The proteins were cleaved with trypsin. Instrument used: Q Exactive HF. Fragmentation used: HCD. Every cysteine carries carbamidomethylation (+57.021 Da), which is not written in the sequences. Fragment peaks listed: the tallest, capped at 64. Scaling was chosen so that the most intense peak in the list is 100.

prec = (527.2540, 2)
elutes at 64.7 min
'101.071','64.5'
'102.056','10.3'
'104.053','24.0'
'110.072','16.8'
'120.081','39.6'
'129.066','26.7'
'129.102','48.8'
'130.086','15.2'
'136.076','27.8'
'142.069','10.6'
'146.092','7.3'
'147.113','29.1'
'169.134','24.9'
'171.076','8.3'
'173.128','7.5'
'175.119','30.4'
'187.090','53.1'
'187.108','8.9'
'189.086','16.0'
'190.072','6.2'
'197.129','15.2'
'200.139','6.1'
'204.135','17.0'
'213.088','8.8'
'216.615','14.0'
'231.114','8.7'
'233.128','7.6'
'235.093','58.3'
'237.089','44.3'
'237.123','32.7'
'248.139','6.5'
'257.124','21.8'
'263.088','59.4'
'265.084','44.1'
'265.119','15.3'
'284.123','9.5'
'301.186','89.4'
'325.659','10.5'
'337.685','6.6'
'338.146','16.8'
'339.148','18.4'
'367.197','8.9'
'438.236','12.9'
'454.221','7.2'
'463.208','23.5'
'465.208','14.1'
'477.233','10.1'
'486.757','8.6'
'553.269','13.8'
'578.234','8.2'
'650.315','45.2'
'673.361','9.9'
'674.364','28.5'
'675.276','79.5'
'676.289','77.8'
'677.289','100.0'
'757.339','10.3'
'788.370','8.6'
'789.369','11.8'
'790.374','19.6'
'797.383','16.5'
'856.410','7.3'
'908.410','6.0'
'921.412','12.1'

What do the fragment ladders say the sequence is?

The precursor is at m/z 527.2540, its charge is 2+, and its neutral mass is 1052.493 Da.

The y series goes from the C-terminus, and its starting value is water plus a proton (19.018):
y1 147.113: +128.095 = K
y2 204.135: +57.022 = G
y3 367.197: +163.062 = Y
y4 438.236: +71.039 = A
y6 650.315: +212.079 = a gap (could be D + P, in either order)
y7 797.383: +147.068 = F
From the last y ion up to MH+: 256.12 = tentatively Q + Q

Series: b; read from: N-terminus; start: a proton (1.007):
b? 129.066: +128.059 = a gap (could be Q, or A + G, in either order)
b? 257.124: +128.058 = Q

These steps get as far as (128.059 Da)QF(212.079 Da)AYGK, leaving the gaps open.

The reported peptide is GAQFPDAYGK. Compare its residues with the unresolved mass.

128.059 = GA (calculated 128.059)
212.079 = PD (calculated 212.080)
Calculated mass 1052.493 Da; observed 1052.493 Da.

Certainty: secure
Labelled peaks:
m/z 101.071: a2
m/z 120.081: imm(F)
m/z 129.066: b2
m/z 129.102: y1-H2O
m/z 130.086: y1-NH3
m/z 136.076: imm(Y)
m/z 147.113: y1
m/z 187.108: y2-NH3
m/z 204.135: y2
m/z 257.124: b3
m/z 284.123: internal PDA
m/z 325.659: y6++
m/z 367.197: y3
m/z 438.236: y4
m/z 454.221: y8-H2O++
m/z 650.315: y6
m/z 797.383: y7
m/z 908.410: y8-NH3